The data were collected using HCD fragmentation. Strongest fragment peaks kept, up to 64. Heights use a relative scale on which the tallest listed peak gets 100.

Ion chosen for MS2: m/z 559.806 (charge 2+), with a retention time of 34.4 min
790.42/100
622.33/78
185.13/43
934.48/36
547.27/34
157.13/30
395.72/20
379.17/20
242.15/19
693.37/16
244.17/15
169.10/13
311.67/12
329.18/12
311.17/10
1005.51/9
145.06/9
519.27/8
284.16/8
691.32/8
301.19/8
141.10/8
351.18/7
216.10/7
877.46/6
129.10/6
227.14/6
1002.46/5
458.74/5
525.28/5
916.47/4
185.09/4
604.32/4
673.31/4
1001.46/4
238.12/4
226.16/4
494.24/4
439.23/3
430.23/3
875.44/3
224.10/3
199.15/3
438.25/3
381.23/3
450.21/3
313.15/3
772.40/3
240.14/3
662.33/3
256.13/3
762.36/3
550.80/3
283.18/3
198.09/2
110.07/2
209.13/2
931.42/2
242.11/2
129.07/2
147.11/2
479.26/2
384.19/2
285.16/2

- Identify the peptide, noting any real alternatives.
  LAGSPAPSGHPK
ID confidence: 0.99
Lower-ranked matches: none found

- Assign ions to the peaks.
  - imm(H), 110.07
- int(AG), 129.07
- y1-H2O, 129.10
- int(PA-CO), 141.10
- int(GS), 145.06
- y1, 147.11
- a2, 157.13
- int(PA), 169.10
- int(SP), 185.09
- b2, 185.13
- int(AGS-H2O), 198.09
- int(AGS), 216.10
- int(GSP-H2O), 224.10
- y2-H2O, 226.16
- y2-NH3, 227.14
- int(SPA-H2O), 238.12
- int(GSP), 242.11
- b3, 242.15
- y2, 244.17
- int(SPA), 256.13
- a4, 301.19
- b4-H2O, 311.17
- y6 2+, 311.67
- int(AGSP), 313.15
- b4, 329.18
- int(PSGH), 379.17
- y3, 381.23
- y8 2+, 395.72
- y9-H2O 2+, 430.23
- y4, 438.25
- y9 2+, 439.23
- y10-H2O 2+, 458.74
- b6-H2O, 479.26
- y5, 525.28
- int(PAPSGH), 547.27
- prec-H2O 2+, 550.80
- y6-H2O, 604.32
- y6, 622.33
- y7, 693.37
- y8, 790.42
- b10, 875.44
- y9, 877.46
- y10-H2O, 916.47
- y10, 934.48
- y11, 1005.51

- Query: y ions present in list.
  y1, y2, y3, y4, y5, y6, y7, y8, y9, y10 and y11.

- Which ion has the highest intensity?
  It is y8 at m/z 790.42: the last 8 residues (PAPSGHPK), charge 1+.

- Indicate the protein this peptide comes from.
  Opioid growth factor receptor (OGFR, Q9NZT2), residues 481 to 492.